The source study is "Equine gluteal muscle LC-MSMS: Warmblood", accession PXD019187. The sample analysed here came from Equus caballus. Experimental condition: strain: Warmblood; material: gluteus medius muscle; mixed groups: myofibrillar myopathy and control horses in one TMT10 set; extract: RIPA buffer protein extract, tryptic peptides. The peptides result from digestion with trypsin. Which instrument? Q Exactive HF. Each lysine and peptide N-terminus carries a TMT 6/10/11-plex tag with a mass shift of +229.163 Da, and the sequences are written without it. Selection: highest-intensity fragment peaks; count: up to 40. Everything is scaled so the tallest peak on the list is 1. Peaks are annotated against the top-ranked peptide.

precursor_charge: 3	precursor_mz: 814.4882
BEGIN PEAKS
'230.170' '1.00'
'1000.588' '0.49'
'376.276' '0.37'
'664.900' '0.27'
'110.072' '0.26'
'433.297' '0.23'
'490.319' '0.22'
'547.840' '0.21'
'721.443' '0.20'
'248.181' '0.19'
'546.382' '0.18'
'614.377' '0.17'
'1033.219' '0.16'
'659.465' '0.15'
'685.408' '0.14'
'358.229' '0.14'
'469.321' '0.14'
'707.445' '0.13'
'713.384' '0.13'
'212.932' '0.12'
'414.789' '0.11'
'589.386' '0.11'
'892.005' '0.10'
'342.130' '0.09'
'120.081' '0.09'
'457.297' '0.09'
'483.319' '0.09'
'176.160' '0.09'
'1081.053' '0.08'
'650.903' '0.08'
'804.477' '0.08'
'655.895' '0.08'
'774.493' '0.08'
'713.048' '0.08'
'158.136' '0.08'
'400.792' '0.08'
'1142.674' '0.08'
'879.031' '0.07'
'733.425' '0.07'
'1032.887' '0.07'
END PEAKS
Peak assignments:
376.276 → y1+ +K
433.297 → y2+ +G
546.382 → y3+ +L
659.465 → y4+ +I
774.493 → y5+ +D
1000.588 → y7+ +PE
879.031 → y12++
358.229 → b1+ +Q
457.297 → b2+ +V
685.408 → b4+ +ID
614.377 → b7++ +KGQ
664.900 → b8++ +T
721.443 → b9++ +I
892.005 → b12++ +PED
655.895 → b8-H2O++
342.130 → int PED
230.170 → intact tag
Peptide: QVIDKGQTIPEDILGK
Conf.: 0.99
Modifications: only the fixed ones
Molecular formula: C101[13C]12H192N23[15N]3O32
Monoisotopic mass: 2440.4510 Da
Backbone bonds with an ion: 11 of 15
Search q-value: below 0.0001
Species: Equus caballus
Order not fixed by the main ion series: I3-D4, K5-Q7, P10-E11